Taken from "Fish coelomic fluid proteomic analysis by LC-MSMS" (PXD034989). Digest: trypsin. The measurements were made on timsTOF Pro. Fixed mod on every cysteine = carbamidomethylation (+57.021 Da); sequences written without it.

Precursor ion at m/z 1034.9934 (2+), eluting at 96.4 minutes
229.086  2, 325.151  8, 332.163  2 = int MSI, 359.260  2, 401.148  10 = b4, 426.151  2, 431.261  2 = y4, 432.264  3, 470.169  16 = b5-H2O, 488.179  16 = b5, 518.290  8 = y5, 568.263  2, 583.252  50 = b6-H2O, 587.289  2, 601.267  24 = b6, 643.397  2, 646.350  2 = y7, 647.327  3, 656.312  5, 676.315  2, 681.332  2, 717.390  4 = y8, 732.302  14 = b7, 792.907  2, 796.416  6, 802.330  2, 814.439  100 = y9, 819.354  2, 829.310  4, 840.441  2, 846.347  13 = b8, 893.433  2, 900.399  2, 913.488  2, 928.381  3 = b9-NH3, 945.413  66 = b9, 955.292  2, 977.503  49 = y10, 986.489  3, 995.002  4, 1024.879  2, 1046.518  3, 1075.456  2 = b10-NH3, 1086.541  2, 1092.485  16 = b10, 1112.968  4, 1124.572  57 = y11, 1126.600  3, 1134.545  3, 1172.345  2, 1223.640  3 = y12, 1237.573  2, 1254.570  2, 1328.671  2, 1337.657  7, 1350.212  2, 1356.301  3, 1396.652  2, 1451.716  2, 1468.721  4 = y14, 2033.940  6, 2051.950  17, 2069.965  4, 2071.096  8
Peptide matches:
1. (pyro)-QSAMSIMNVFYPAGASGLNK: 0.99
Mods: cyclisation to pyroglutamate on the N-terminus
Elemental formula: C91H141N23O28S2
Calculated monoisotopic mass: 2067.9758 Da
Precursor mass error: -1.7 ppm
Explained intensity: 76%
Bond coverage: 12 of 19
Protein match: Carboxylic ester hydrolase (ces3, A0A673Z413)
Precursor neutral mass: 2067.972 Da